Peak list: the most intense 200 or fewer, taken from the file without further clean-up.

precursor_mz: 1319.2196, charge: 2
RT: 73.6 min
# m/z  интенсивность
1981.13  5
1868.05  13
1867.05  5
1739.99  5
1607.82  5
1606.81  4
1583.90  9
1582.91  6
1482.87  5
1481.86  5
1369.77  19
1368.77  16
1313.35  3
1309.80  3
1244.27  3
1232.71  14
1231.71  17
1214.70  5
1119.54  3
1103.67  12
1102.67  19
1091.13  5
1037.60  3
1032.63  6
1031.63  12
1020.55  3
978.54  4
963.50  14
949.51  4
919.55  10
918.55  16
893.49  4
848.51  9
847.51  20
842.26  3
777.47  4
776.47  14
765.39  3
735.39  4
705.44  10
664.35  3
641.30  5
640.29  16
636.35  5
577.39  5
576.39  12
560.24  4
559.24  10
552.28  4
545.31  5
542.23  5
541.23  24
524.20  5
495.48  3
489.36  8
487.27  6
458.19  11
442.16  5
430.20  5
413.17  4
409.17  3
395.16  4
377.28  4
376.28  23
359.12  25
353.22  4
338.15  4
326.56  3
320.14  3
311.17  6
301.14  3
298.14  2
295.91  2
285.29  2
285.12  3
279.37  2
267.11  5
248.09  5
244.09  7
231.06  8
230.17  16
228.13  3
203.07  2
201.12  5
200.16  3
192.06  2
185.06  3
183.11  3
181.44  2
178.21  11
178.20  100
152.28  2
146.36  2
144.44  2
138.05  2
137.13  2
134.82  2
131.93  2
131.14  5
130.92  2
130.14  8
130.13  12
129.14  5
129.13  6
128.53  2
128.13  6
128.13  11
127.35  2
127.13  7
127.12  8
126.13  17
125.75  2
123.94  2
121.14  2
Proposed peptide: DDQVTVIGAGVTLHEALAAAESLK[TMT6plex]
Confidence in the match: 0.99
Precursor error: +0.9 ppm; Explained intensity: 63%; Bonds covered: 18 of 23; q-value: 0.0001
Identified fragments:
y1+ +K[TMT6plex]: 376.28
y2+ +L: 489.36
y3+ +S: 576.39
y4+ +E: 705.44
y5+ +A: 776.47
y6+ +A: 847.51
y7+ +A: 918.55
y8+ +L: 1031.63
y9+ +A: 1102.67
y10+ +E: 1231.71
y11+ +H: 1368.77
y12+ +L: 1481.86
y13+ +T: 1582.91
y17+: 1867.05
b2+ +DD: 231.06
b3+ +Q: 359.12
b4+ +V: 458.19
b5+ +T: 559.24
b16+: 1606.81
b5-H2O+: 541.23
b6-H2O+: 640.29
a2+: 203.07
a4+: 430.20
internal VT-H2O: 183.11
internal VT: 201.12
internal QV: 228.13
internal DQ: 244.09
internal HE: 267.11
internal HEA-H2O: 320.14
internal HEA: 338.15
cleaved tag: 230.17
reporter ion: 126.13
reporter ion: 127.12
reporter ion: 127.13
reporter ion: 128.13
reporter ion: 128.13
reporter ion: 129.13
reporter ion: 129.14
reporter ion: 130.13
reporter ion: 130.14
reporter ion: 131.14
y1+ M+1: 377.28
b5-H2O+ M+1: 542.23
b5+ M+1: 560.24
y3+ M+1: 577.39
b6-H2O+ M+1: 641.30
y5+ M+1: 777.47
y6+ M+1: 848.51
y7+ M+1: 919.55
y8+ M+1: 1032.63
y9+ M+1: 1103.67
y10+ M+1: 1232.71
y11+ M+1: 1369.77
y12+ M+1: 1482.87
y13+ M+1: 1583.90
b16+ M+1: 1607.82

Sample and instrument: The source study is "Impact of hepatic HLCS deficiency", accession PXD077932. The sample was sourced from Mus musculus. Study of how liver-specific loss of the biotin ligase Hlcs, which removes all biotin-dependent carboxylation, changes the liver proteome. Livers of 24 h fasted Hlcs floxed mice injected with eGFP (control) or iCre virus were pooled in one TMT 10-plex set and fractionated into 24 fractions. The sample: run type: fraction series; material: liver; genotype: Hlcs floxed; time: 24 h fasted; tmt mix: eGFP-injected control and iCre-injected Hlcs liver knockout; fraction: 2. Protein cleavage by trypsin. Instrument and fragmentation method: Orbitrap Fusion Lumos, HCD.